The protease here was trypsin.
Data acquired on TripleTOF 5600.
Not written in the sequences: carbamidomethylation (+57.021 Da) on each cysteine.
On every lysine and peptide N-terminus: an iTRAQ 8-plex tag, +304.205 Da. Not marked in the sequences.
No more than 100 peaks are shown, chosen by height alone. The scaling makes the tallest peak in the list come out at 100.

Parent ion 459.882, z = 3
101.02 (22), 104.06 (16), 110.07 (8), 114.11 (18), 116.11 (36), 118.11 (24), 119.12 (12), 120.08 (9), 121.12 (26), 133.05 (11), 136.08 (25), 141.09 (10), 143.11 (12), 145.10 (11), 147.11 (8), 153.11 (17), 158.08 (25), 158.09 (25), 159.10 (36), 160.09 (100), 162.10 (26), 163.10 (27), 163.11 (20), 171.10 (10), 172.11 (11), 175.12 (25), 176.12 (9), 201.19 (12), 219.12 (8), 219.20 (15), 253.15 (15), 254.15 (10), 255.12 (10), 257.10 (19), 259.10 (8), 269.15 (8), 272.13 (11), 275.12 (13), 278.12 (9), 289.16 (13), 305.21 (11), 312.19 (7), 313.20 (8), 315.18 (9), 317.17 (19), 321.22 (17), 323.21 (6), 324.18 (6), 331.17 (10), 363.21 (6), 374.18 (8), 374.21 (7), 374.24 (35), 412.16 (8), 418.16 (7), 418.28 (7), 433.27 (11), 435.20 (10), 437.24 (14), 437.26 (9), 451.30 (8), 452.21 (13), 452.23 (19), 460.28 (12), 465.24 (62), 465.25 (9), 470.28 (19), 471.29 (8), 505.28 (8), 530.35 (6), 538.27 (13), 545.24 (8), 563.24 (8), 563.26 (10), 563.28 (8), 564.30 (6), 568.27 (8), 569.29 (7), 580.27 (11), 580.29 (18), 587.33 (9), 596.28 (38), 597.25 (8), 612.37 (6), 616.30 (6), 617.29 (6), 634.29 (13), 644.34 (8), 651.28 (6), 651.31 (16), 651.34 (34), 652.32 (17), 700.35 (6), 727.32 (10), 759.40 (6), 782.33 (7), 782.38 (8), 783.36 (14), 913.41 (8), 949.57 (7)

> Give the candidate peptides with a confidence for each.
CMMAQYNR (0.99)

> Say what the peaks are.
- reporter, 114.11
- reporter, 116.11
- reporter, 118.11
- reporter, 119.12
- Y immonium, 136.08
- y1-NH3, 158.09
- y1, 175.12
- y2-NH3, 272.13
- y2, 289.16
- y3-NH3, 435.20
- a1, 437.24
- y3, 452.23
- b1, 465.24
- y4-NH3, 563.26
- y4, 580.29
- b2, 596.28
- y5-NH3, 634.29
- y5, 651.31
- b3, 727.32
- y7, 913.41

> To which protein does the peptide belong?
Stress-induced-phosphoprotein 1 (STIP1, A0ABI8AM07), residues 471 to 478.

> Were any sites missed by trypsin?
Zero.